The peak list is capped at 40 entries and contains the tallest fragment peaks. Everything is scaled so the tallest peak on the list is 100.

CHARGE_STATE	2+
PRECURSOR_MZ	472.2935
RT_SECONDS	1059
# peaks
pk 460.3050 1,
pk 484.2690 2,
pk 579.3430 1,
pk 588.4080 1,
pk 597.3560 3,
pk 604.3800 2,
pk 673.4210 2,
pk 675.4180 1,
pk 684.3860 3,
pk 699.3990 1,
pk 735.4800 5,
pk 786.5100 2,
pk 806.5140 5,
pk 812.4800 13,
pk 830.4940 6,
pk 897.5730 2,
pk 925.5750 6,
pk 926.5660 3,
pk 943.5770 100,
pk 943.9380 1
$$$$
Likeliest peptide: HAFKISKI
Estimated confidence: near certain, 99%
Modified residues: none; Elemental formula: C45H74N12O10; Error: +7.8 ppm; Share of listed intensity explained: 83%; Bond coverage: 7 of 7; Source protein: U3 small nucleolar RNA-associated protein 4 homolog (UTP4, Q969X6); Position in protein: 639-646; Taxon: Homo sapiens; Order taken from the database: none
Annotation:
  943.5770 prec
  812.4800 b7
  806.5140 y7
  735.4800 y6
  597.3560 b5
  684.3860 b6
  484.2690 b4
  588.4080 y5
  579.3430 b5-H2O

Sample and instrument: The material is from Homo sapiens. Experimental condition: material: pancreatic islets; clinical group: non-diabetic donor; treatment: none (untreated); extract: HLA class I-bound peptides (W6/32 immunoprecipitation). The experiment did not involve protease digestion of the sample. Analysis was carried out on timsTOF SCP.